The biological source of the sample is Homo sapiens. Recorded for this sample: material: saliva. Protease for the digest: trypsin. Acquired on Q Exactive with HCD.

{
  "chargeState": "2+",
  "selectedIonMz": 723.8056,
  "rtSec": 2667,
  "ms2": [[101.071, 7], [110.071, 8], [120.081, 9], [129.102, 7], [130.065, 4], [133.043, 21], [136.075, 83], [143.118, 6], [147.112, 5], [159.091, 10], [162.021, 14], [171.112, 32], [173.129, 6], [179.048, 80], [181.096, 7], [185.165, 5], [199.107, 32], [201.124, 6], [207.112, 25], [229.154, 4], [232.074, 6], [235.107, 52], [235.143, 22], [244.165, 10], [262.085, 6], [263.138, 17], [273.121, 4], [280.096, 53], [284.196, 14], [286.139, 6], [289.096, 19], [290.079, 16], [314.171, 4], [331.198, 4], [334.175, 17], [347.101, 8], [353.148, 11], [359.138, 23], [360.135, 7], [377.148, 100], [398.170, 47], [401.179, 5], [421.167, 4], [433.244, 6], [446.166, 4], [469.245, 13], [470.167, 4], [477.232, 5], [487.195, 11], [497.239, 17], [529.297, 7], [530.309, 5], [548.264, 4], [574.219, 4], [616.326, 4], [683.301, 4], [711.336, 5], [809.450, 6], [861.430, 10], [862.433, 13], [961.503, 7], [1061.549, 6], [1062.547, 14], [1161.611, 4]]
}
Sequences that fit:
1. YAYVVDAC[+57.0215]QPTC[+57.0215]: 99%
PTMs: carbamidomethylation on C8 and carbamidomethylation on C12; Cleavages seen: 7 of 11; Source protein: Mucin-5B (MUC5B, Q9HC84)
Matched peaks:
ion	m/z
y1	179.05
y2	280.10
y3	377.15
b2	235.11
b3	398.17
b4	497.24
b6	711.34
y2-H2O	262.09
y3-H2O	359.14
y4-H2O	487.20
a2	207.11
a4	469.25
int. PT-CO	171.11
int. PT-H2O	181.10
int. PT	199.11
int. AC[+57.0215]	232.07
int. YV-CO	235.14
int. YV	263.14
int. VDA	286.14
int. C[+57.0215]Q	289.10
int. VVD	314.17
int. AYV	334.18
int. DAC[+57.0215]	347.10
int. AC[+57.0215]Q	360.14
int. AYVV	433.24
int. YVVD	477.23
immonium Q	101.07
immonium C(cam)	133.04
immonium Y	136.08